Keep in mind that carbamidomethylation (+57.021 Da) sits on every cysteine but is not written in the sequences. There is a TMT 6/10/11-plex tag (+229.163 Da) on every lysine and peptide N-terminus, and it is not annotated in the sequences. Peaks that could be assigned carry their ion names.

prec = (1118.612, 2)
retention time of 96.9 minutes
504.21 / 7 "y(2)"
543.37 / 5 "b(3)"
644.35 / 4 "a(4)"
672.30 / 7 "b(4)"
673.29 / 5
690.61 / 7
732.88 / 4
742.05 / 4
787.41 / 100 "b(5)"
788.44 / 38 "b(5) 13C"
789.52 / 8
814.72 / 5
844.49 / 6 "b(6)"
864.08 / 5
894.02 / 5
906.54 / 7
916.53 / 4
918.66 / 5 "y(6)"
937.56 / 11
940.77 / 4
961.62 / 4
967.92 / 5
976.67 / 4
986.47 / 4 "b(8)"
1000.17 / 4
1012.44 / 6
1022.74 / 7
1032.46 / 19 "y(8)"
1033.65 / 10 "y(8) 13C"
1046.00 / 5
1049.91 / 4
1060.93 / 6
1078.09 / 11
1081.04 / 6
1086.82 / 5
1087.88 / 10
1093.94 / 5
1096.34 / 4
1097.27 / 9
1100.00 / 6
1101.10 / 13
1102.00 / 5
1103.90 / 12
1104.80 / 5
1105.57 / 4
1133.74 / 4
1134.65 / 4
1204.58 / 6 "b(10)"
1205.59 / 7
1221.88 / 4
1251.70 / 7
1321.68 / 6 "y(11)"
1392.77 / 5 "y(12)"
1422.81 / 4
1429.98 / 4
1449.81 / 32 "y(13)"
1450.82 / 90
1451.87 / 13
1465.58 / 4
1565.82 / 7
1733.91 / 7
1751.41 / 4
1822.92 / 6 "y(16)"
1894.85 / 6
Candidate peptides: {"IAEEN[Deamidated]GAAFAGGTSLIQK": "98%"}
Calculated monoisotopic mass: 2235.2153 Da
Intensity explained: 41%
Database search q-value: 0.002
Taxon: Homo sapiens
Order not shown by the fragments: I1-A2, F9-A10, T13-I16, Q17-K18

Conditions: The biological material was derived from Homo sapiens. The sample: fraction: 5. Digestion: trypsin. Which instrument and fragmentation? Orbitrap Fusion Lumos and CID. Fragment tolerance: 0.5 m/z.